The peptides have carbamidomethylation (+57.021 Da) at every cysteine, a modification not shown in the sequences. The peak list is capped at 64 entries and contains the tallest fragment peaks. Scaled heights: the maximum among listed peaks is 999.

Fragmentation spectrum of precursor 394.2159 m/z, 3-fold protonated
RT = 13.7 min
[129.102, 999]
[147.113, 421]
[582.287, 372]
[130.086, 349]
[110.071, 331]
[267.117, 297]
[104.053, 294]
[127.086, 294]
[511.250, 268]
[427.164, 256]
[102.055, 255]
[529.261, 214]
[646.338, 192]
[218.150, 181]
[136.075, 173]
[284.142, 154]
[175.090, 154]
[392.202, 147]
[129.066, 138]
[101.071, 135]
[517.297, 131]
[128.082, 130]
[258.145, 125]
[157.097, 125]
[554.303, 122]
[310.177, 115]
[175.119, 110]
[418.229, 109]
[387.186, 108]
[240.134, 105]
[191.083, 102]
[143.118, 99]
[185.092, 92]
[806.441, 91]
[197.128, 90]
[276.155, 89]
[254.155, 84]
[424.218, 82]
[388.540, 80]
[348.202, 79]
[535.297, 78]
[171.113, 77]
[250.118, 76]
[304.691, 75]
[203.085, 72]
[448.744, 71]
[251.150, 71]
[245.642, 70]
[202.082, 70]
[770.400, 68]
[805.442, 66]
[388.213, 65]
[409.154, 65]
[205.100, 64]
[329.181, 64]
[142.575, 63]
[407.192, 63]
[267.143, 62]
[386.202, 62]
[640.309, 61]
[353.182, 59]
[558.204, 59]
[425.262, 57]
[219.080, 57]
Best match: [Formyl]-QKLHELQEK [50%] / QK[Formyl]LHELQEK [35%] / anything else [15%]
The peaks do not settle the modification site.
Protein match: Apolipoprotein A-I (APOA1, P02647); Residues: 156-164
Labelled peaks, assuming the first: Q immonium at 101.071; E immonium at 102.055; H immonium at 110.071; a1 at 129.066; y1-H2O at 129.102; y1-NH3 at 130.086; y1 at 147.113; y2-H2O at 258.145; b2-H2O at 267.143; y2 at 276.155; y3-H2O at 386.202; y3-NH3 at 387.186; p-H2O+++ at 388.213; p-NH3+++ at 388.540; y6++ at 392.202; y7++ at 448.744; y4 at 517.297; b4 at 535.297; y5 at 646.338

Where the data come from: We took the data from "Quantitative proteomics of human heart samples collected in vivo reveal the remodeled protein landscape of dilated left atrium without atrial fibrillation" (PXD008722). Species sampled: Homo sapiens. The sample: material: right atrium biopsy; clinical group: mitral valve regurgitation; fraction: 3. Peptides were produced with trypsin as the protease. Peptides were fragmented with HCD and the spectra were recorded on Q Exactive.